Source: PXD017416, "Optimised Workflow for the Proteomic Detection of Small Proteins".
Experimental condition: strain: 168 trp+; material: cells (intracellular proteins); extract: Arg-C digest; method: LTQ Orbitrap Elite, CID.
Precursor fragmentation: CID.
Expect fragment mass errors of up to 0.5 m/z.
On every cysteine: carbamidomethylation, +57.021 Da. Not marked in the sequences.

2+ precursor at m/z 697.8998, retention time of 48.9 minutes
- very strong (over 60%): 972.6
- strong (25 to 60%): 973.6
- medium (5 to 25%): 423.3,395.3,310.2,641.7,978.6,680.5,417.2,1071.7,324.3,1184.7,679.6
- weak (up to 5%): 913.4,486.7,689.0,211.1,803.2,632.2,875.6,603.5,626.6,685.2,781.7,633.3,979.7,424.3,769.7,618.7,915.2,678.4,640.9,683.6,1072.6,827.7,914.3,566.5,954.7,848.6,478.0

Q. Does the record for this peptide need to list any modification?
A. No, none.

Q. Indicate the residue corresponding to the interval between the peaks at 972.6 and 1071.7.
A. gap=99.1; residue=valine (V); residue mass=99.1

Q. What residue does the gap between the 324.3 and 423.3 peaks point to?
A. A gap of 99.0 fits valine (V), residue mass 99.1.

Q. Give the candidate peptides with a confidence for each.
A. LPLVPLTEDERL
Probability correct: 99%

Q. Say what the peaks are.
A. 211.1 -> b2, 324.3 -> b3, 395.3 -> a4, 417.2 -> y3, 423.3 -> b4, 424.3 -> b4 iso1, 641.7 -> y11 2+, 689.0 -> parent-H2O 2+, 875.6 -> y7, 954.7 -> y8-H2O, 972.6 -> y8, 973.6 -> y8 iso1, 978.6 -> b9, 979.7 -> b9 iso1, 1071.7 -> y9, 1072.6 -> y9 iso1, 1184.7 -> y10

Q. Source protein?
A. 4-hydroxy-tetrahydrodipicolinate synthase (dapA, Q04796), residues 270 to 281.

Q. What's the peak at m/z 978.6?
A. m/z 978.6 is due to b9, that is, the first 9 residues (LPLVPLTED), charge 1+.

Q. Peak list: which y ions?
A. y3, y7, y8, y9, y10 and y11.